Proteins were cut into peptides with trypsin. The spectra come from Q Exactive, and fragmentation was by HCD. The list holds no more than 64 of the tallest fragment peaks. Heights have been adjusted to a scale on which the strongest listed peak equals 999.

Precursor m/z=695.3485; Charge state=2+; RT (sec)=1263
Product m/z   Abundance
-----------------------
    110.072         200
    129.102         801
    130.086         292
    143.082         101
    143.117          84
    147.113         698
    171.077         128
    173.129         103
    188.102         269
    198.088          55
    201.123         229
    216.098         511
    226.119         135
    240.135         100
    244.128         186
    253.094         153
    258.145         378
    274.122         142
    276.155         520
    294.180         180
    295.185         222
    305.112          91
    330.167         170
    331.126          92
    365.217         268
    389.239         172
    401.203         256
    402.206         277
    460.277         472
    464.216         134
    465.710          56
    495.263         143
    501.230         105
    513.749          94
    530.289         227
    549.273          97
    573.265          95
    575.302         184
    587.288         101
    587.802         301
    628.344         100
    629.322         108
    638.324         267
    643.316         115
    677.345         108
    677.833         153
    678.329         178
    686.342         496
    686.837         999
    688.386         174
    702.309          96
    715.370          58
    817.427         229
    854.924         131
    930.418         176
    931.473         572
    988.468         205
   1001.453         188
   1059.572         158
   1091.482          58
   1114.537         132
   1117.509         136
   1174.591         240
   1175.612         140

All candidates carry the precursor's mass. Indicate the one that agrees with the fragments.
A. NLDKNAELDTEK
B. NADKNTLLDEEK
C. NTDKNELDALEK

C = NTDKNELDALEK.

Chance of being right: 99%
Ions assigned:
147.113  y1+
276.155  y2+
389.239  y3+
460.277  y4+
575.302  y5+
688.386  y6+
817.427  y7+
931.473  y8+
1059.572  y9+
530.289  y9++
1174.591  y10+
587.802  y10++
638.324  y11++
216.098  b2+
331.126  b3+
573.265  b5+
702.309  b6+
930.418  b8+
465.710  b8++
1001.453  b9+
501.230  b9++
1114.537  b10+
129.102  y1-H2O+
130.086  y1-NH3+
258.145  y2-H2O+
629.322  y11-H2O++
198.088  b2-H2O+
188.102  a2+
686.342  parent-H2O++
686.837  parent-NH3++
244.128  int(DK)